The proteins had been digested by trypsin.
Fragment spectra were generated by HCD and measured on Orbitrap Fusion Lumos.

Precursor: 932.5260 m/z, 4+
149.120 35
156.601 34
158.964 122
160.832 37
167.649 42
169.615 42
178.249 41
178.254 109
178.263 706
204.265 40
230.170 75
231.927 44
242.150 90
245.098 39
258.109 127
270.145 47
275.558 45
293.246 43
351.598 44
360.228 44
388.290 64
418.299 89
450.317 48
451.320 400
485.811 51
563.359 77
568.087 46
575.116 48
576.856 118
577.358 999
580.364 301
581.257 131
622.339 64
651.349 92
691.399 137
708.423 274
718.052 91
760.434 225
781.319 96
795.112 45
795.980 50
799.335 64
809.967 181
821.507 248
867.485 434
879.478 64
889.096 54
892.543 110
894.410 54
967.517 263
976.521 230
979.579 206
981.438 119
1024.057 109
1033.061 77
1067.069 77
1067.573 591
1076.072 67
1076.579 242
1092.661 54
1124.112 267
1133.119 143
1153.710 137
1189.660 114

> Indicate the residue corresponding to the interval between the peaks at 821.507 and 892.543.
They sit 71.036 apart, and that matches alanine (A) (residue mass 71.037).

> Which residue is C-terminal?
K, lysine.

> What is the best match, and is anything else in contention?
1. [TMTpro]-LESSK[TMTpro]PPGDVDMSLSLLQEISALQEK[TMTpro] - 99%

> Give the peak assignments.
  577.358 b5^2
  1067.573 b15-H2O^2
  867.485 b11^2
  451.320 y1
  580.364 y2
  708.423 y3
  1124.112 b16-H2O^2
  967.517 b13-H2O^2
  821.507 y4
  1076.579 b15^2
  976.521 b13^2
  760.434 b9^2
  979.579 y6
  809.967 b10^2
  1133.119 b16^2
  691.399 y3-NH3
  1153.710 b5
  581.257 int. PPGDVD
  258.109 int. QE
  1189.660 b17^2
  892.543 y5
  1024.057 b14-H2O^2
  242.150 int. LQ
  418.299 b1
  1033.061 b14^2
  1092.661 y7

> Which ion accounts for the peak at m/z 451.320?
The peak at m/z 451.320 is the ion y1, which here means the last residue (K), charge 1+.

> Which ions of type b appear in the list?
b1, b5, b9, b10, b11, b13, b14, b15, b16 and b17.

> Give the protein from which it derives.
CAP-Gly domain-containing linker protein 1 (Clip1, Q922J3), residues 486 to 511.

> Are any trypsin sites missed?
None were missed.